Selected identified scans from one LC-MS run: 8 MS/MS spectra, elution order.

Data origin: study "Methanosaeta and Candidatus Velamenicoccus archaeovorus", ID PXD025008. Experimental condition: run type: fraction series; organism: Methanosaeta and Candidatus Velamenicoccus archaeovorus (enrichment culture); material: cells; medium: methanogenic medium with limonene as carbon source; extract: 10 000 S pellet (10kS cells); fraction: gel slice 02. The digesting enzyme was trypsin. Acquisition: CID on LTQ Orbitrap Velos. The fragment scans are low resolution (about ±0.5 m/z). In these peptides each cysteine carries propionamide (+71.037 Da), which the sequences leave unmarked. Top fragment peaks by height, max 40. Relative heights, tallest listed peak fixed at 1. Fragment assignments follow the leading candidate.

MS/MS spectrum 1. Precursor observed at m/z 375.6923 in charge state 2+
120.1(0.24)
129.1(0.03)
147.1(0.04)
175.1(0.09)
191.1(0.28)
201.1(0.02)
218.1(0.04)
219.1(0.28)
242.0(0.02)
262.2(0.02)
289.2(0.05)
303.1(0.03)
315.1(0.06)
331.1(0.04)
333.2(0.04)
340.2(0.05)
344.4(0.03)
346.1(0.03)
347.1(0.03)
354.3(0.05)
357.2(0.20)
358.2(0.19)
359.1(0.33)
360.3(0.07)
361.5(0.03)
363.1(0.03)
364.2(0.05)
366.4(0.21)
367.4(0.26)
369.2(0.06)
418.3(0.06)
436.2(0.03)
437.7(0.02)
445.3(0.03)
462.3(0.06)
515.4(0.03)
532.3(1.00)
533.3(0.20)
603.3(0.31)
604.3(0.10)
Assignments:
y1 +K 147.1
y2 +A 218.1
y3 +A 289.2
y4 +E 418.3
y5 +N 532.3
y6 +A 603.3
b2 +FA 219.1
b3 +N 333.2
b4 +E 462.3
y1-H2O 129.1
b3-H2O 315.1
b4-NH3 445.3
a2 191.1
Best hit: FANEAAK - 99%
PTMs: none
Bonds covered: 6 of 6
Order not shown by the fragments: none

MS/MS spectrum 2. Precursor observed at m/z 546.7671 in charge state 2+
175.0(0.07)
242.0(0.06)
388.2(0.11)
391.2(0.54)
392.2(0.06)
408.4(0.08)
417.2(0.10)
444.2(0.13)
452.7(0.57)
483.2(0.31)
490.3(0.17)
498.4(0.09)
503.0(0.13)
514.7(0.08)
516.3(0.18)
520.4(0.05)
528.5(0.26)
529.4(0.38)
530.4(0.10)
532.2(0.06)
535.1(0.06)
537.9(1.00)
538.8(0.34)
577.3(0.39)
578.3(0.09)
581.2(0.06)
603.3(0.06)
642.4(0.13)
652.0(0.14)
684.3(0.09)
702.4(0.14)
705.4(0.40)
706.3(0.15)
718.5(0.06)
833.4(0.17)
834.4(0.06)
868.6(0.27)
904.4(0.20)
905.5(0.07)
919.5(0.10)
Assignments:
y1 +R 175.0
y3 +SE 391.2
y4 +V 490.3
y5 +S 577.3
y6 +Q 705.4
y7 +Q 833.4
y7^2 417.2
y8 +A 904.4
y8^2 452.7
b4 388.2
b5 +Q 516.3
b6 +S 603.3
b7 +V 702.4
y7-H2O^2 408.4
b3-H2O 242.0
b7-H2O 684.3
p-H2O^2 537.9
y3 iso1 392.2
y5 iso1 578.3
y6 iso1 706.3
y7 iso1 834.4
y8 iso1 905.5
Best hit: STAQQSVSER - 99%
PTMs: none
Bonds covered: 7 of 9
Order not shown by the fragments: S1-T2, S8-E9

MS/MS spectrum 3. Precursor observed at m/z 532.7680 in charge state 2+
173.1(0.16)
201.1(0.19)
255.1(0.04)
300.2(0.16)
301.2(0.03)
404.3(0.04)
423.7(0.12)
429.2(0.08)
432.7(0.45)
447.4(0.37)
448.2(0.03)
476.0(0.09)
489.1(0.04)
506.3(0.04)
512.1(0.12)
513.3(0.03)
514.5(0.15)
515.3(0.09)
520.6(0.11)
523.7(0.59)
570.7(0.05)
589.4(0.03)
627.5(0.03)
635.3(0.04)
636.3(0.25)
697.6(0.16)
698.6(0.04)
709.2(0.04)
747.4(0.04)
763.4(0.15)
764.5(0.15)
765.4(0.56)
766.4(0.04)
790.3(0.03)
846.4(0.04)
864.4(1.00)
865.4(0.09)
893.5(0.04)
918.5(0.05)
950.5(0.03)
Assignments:
y4 404.3
y6 +TM 636.3
y7 +E 765.4
y8 +V 864.4
y8^2 432.7
b2 +SL 201.1
b3 +V 300.2
b4 +E 429.2
b7 +TME 790.3
b9 +GA 918.5
y7-H2O 747.4
y8-H2O 846.4
y8-H2O^2 423.7
a2 173.1
p-H2O^2 523.7
y7 iso1 766.4
y8 iso1 865.4
Best hit: SLVETMEGAK - 99%
PTMs: none
Bonds covered: 6 of 9
Order not shown by the fragments: S1-L2, T5-M6, G8-A9

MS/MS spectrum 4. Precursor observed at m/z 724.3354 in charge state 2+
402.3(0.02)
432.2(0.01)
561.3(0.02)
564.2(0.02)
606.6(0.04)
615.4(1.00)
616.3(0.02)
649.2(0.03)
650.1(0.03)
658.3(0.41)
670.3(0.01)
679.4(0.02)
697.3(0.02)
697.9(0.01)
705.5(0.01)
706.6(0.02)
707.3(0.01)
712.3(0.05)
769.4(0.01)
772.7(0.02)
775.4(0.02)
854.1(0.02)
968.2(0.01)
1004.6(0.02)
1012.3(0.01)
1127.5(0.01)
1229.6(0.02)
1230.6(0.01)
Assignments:
y10 1229.6
y10^2 615.4
y10-H2O^2 606.6
y10 iso1 1230.6
Best hit: SMPQNDTIEAWR - 90%
PTMs: none
Bonds covered: 1 of 11
Order not shown by the fragments: S1-M2, P3-R12

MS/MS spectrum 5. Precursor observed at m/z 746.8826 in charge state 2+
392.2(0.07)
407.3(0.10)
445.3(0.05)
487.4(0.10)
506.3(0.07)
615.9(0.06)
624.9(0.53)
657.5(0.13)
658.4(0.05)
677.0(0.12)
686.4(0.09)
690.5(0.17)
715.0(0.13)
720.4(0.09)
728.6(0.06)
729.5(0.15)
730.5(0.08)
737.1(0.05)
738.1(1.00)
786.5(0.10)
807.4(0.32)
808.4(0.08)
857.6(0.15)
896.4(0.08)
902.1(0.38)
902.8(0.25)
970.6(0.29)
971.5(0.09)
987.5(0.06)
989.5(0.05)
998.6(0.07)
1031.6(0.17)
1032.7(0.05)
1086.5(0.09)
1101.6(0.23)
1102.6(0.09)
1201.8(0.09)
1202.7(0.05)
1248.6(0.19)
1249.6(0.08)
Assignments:
y5 487.4
y7 +GI 657.5
y8 +E 786.5
y9 +A 857.6
y10 +C 1031.6
y12 +GL 1201.8
b4-NH3 445.3
b6-NH3 690.5
b9-NH3 989.5
p-H2O^2 738.1
y7 iso1 658.4
y10 iso1 1032.7
Best hit: QYGLCAEGIAAAVR - 90%
PTMs: only the fixed ones
Bonds covered: 6 of 13
Order not shown by the fragments: Q1-Y2, G3-L4, G8-I9, A10-R14

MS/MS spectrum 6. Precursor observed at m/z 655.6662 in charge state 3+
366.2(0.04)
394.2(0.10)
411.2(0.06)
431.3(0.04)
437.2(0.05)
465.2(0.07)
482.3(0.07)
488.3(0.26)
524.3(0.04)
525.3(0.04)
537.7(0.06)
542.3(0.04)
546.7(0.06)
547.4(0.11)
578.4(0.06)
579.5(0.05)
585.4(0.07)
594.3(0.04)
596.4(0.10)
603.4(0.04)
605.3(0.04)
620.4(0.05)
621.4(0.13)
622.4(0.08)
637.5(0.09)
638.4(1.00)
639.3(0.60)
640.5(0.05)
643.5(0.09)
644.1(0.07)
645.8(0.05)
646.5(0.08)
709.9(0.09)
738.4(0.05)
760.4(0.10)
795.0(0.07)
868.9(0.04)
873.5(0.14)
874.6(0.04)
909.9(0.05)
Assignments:
y5 547.4
y6 +V 646.5
y7 +N 760.4
y8 +L 873.5
b11^2 603.4
b13^2 +NV 709.9
b14^2 +G 738.4
b15^2 +L 795.0
b9-H2O^2 488.3
y8 iso1 874.6
Best hit: KSMPGMMETVLNVGLTEK - 90%
PTMs: none
Bonds covered: 6 of 17
Order not shown by the fragments: K1-V10, T16-K18

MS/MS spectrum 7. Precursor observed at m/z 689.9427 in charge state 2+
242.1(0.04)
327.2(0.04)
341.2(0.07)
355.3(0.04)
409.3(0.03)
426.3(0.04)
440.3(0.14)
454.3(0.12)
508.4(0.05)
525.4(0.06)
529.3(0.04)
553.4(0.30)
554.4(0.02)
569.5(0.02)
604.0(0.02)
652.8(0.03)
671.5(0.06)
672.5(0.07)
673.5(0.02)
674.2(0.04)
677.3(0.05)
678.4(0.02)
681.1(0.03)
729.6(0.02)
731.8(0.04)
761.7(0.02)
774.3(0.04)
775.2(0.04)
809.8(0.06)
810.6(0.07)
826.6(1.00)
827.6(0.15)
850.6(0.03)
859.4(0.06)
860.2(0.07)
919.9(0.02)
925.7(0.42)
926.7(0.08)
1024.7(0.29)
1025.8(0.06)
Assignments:
y5 529.3
y7 +SL 729.6
y8 +P 826.6
y9 +V 925.7
y10 +V 1024.7
b3 +IGA 242.1
b4 +I 355.3
b5 +V 454.3
b6 +V 553.4
b9 +PSL 850.6
y3-H2O 341.2
a4 327.2
a5 426.3
a6 525.4
p-H2O^2 681.1
b6 iso1 554.4
y8 iso1 827.6
y9 iso1 926.7
y10 iso1 1025.8
Best hit: IGAIVVPSLGIALR - 90%
PTMs: none
Bonds covered: 6 of 13
Order not shown by the fragments: I1-A3, S8-L9, G10-R14

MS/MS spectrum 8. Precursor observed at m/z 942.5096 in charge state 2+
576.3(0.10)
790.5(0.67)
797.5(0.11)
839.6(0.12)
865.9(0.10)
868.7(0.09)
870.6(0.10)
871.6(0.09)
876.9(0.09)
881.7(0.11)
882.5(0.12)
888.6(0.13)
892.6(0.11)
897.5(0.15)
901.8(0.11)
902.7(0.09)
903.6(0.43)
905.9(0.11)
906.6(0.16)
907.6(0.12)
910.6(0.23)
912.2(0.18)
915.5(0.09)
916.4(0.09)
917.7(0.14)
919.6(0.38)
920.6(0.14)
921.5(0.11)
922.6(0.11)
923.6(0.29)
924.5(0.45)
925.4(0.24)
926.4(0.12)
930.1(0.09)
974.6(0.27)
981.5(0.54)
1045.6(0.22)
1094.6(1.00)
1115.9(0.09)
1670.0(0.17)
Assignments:
y8 790.5
y9 +I 903.6
y10 +A 974.6
y11 +A 1045.6
b8 839.6
b9 +A 910.6
b10 +A 981.5
b11 +I 1094.6
b17 1670.0
b9-H2O 892.6
Best hit: GILVEDVLAAIGQFAGDPV - 90%
PTMs: none
Bonds covered: 5 of 18
Order not shown by the fragments: G1-L8, G12-D17, P18-V19